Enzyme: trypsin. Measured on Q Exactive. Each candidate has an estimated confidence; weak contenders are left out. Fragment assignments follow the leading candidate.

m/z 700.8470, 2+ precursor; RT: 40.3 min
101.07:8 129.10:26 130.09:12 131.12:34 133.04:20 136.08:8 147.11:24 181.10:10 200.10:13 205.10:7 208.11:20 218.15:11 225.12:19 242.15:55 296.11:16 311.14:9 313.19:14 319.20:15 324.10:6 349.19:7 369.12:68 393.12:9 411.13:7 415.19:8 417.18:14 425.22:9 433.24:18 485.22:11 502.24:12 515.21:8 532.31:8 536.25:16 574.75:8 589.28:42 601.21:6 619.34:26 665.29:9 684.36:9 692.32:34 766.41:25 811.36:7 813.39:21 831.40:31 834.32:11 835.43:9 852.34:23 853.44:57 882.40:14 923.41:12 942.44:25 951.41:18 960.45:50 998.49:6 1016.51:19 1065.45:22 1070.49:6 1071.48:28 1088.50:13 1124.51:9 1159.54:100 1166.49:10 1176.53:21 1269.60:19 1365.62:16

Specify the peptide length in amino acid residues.
12 residues in total.

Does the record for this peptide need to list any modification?
Yes, specifically oxidation on M11.

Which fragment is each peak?
147.11 y1; 502.24 y4; 589.28 y5; 831.40 y7; 960.45 y8; 1088.50 y9; 1159.54 y10; 242.15 b2; 313.19 b3; 129.10 y1-H2O; 130.09 y1-NH3; 485.22 y4-NH3; 813.39 y7-H2O; 942.44 y8-H2O; 1070.49 y9-H2O; 1071.48 y9-NH3; 536.25 y9-NH3(2+); 1269.60 y11-H2O; 225.12 b2-NH3; 200.10 internal QA; 101.07 immonium Q

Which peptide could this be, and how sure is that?
IQAQEELSHAM[Oxidation]K
ID confidence: almost certain, 98%
Looks chimeric with: QPC[Carbamidomethyl]YSFSVNTAK [z=2] - 218.15 y2; 319.20 y3; 433.24 y4; 532.31 y5; 619.34 y6; 766.41 y7; 853.44 y8; 1016.51 y9; 1176.53 y10